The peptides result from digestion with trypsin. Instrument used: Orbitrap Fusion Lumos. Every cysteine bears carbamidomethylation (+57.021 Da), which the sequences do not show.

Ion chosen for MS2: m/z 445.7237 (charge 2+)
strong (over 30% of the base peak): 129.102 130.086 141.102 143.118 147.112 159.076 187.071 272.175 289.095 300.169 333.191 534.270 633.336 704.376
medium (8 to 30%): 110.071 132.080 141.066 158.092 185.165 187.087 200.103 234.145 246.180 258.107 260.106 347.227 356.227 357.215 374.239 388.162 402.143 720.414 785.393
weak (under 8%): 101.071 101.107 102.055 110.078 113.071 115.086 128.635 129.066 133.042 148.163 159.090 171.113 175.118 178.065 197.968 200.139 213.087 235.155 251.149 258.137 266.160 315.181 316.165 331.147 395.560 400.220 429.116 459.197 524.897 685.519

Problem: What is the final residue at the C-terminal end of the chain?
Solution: K, that is, lysine.

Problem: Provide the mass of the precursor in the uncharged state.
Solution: The neutral mass is 889.433 Da, from (m/z − 1.00728) × 2.

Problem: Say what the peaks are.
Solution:
y1 +K	147.11
y2 +V	246.18
y3 +Q	374.24
y4 +C	534.27
y5 +V	633.34
y6 +A	704.38
b2 +DA	187.07
b3 +A	258.11
y1-18	129.10
y1-17	130.09
y3-18	356.23
y3-17	357.22
a2	159.08
internal AV-28	143.12
internal AV	171.11
internal VC	260.11
internal CQ	289.10
internal VCQ	388.16
internal AVCQ	459.20
Q immonium	101.07
K immonium	101.11
C(cam) immonium	133.04

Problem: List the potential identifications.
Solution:
  DAAVCQVK - 99%